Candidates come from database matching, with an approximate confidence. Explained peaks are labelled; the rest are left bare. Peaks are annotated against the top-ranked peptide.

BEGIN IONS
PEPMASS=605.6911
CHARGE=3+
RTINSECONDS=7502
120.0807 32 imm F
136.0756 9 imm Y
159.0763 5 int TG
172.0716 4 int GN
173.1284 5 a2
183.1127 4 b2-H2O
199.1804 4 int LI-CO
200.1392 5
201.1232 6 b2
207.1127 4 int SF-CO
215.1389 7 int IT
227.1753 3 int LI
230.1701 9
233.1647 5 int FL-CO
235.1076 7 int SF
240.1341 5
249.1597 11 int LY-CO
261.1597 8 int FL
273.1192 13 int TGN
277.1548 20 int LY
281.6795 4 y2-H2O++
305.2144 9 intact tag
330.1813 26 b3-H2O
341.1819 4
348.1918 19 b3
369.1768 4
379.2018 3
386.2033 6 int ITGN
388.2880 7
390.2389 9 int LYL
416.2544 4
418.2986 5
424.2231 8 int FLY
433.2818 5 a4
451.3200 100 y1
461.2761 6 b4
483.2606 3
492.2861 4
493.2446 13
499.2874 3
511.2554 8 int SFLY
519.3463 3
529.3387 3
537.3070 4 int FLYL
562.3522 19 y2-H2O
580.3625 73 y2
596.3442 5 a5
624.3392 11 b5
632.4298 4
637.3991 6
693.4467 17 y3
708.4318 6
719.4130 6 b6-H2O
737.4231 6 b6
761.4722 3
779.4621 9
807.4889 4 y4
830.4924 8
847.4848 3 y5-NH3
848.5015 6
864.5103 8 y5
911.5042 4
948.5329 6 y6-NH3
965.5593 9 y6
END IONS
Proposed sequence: LSFLYLITGNLEK[TMTpro], 0.99
Mods: a TMTpro tag on K13 | Error: +0.0 ppm | Share of listed intensity explained: 81% | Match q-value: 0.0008 | Species: Mus musculus | Measured neutral mass: 1814.051 Da | Order not shown by the fragments: L1-S2

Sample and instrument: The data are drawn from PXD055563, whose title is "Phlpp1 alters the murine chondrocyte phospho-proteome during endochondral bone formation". The sample was taken from Mus musculus. The sample: material: chondrocytes; extract: total protein (unenriched); fraction: 03. Cleavage enzyme: trypsin. The data come from Orbitrap Fusion Lumos.